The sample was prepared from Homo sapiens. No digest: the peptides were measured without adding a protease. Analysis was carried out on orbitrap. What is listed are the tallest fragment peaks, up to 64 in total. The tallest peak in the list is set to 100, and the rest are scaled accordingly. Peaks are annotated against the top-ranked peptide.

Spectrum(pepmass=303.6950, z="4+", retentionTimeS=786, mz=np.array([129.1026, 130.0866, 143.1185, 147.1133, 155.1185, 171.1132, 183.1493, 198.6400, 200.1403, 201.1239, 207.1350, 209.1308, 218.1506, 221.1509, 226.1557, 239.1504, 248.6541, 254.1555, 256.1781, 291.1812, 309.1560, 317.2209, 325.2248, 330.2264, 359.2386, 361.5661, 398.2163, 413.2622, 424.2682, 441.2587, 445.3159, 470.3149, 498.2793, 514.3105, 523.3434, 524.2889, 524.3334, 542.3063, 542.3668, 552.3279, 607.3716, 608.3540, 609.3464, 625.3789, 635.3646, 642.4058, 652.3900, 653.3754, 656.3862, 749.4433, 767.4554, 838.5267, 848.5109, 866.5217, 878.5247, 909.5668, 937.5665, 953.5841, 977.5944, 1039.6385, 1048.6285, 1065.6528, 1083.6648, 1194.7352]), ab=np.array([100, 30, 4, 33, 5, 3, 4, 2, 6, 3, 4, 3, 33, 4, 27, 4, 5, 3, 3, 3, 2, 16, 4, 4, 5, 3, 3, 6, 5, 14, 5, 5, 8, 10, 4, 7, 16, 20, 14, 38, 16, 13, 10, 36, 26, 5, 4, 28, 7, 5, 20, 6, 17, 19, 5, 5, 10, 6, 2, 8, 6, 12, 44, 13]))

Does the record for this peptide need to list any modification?
The answer is no.

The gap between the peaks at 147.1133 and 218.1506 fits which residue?
A difference of 71.0373 is observed; it matches alanine (A), residue mass 71.0371.

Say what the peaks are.
y1 +K (147.1133), y2 +A (218.1506), y3 +V (317.2209), y4 +K (445.3159), y5 +P (542.3668), y10 (1083.6648), b4^2 (221.1509), b7 +QTP (767.4554), b10 +KVA (1065.6528), y1-H2O (129.1026), y1-NH3 (130.0866), y2-H2O (200.1403), y2-NH3 (201.1239), b4-NH3 (424.2682), b5-NH3 (552.3279), b6-H2O (652.3900), b6-NH3 (653.3754), b7-H2O (749.4433), b8-NH3 (878.5247), b9-NH3 (977.5944), b10-NH3 (1048.6285), internal-VA-CO (143.1185), internal-VA (171.1132), internal-PK (226.1557), internal-VR (256.1781), internal-PKV (325.2248), internal-VRGQ (441.2587)

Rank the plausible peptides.
KVRGQTPKVAK [0.99]

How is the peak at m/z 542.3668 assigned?
The m/z 542.3668 peak is y5, meaning the last 5 residues (PKVAK), charge 1+.

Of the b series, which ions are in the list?
b4, b7 and b10.